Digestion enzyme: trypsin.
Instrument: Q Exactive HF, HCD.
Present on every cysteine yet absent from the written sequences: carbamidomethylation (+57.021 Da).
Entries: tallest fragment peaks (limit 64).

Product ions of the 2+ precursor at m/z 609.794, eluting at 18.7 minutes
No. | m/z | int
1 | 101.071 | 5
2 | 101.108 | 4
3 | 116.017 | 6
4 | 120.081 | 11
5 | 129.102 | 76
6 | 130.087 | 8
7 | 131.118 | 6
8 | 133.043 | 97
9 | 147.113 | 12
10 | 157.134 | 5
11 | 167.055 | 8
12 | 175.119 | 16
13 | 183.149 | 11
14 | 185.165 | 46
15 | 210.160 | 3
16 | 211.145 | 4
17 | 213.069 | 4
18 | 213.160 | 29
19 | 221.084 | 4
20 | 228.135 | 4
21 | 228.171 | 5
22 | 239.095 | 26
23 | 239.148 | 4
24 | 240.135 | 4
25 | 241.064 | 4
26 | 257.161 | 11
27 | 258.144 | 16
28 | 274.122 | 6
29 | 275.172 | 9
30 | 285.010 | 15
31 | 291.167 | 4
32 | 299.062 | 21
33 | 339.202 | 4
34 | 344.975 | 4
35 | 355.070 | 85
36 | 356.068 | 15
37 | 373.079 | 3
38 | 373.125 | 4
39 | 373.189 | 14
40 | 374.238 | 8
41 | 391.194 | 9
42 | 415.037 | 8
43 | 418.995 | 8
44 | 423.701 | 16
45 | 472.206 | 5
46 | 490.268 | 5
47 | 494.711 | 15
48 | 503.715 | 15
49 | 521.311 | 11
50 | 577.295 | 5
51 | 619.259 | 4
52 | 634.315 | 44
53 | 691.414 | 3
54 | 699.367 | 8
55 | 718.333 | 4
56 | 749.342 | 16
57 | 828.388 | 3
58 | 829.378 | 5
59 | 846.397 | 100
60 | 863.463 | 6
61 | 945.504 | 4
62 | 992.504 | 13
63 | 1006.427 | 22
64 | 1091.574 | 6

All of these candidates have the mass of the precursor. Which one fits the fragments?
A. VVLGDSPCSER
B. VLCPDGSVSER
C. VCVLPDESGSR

Best fit: B
Matched ions (b and y): 3 for A, 12 for B and 1 for C.

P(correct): 0.99
Marked peaks: y8 = 846.397 | immonium C(cam) = 133.043 | a2 = 185.165 | y6 = 634.315 | b2 = 213.160 | y9 = 1006.427 | y7 = 749.342 | y8^2 = 423.701 | y1 = 175.119 | y9-H2O^2 = 494.711 | y9^2 = 503.715 | b3 = 373.189 | y3 = 391.194 | y5 = 577.295 | b8 = 828.388
Another precursor seems to contribute: KVEGDAVFVQK, 2+, precursor 610.34. Ions: y1 = 147.113 | b2 = 228.171 | y2 = 275.172 | y3 = 374.238 | y4 = 521.311 | y6 = 691.414 | b7 = 699.367 | y8 = 863.463 | b9 = 945.504 | y9 = 992.504 | y10 = 1091.574